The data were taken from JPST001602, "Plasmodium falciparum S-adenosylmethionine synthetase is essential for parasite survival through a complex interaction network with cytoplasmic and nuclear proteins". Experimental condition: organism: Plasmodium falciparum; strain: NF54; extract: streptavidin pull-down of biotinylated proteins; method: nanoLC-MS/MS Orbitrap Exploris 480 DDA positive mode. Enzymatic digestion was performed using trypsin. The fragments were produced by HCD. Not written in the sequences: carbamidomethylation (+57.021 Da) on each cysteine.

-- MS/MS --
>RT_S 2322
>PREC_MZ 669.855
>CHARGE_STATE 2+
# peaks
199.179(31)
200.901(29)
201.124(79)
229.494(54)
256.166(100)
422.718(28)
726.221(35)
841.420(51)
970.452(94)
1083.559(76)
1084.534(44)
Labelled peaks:
256.166	b3
970.452	y8
1083.559	y9
841.420	y7
Proposed peptide: AAIIEMAESYLK [likely]